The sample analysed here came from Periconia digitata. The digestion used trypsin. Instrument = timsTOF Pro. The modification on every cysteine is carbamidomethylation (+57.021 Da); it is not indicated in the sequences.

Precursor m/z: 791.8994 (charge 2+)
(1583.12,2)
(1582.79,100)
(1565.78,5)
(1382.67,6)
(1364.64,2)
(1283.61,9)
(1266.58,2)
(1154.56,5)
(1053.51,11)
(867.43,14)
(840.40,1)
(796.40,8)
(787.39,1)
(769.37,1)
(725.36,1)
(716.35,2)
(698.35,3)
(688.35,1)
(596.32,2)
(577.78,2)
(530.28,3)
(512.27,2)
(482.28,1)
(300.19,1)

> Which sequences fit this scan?
SLVETWAAENHIGR
Confidence in the match: very strong, 99%

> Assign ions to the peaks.
300.19 [b3]; 482.28 [y4]; 512.27 [b5-H2O]; 530.28 [b5]; 577.78 [y10++]; 596.32 [y5]; 688.35 [a6]; 698.35 [b6-H2O]; 716.35 [b6]; 725.36 [y6]; 769.37 [b7-H2O]; 787.39 [b7]; 796.40 [y7]; 840.40 [b8-H2O]; 867.43 [y8]; 1053.51 [y9]; 1154.56 [y10]; 1266.58 [y11-NH3]; 1283.61 [y11]; 1364.64 [y12-H2O]; 1382.67 [y12]; 1582.79 [p]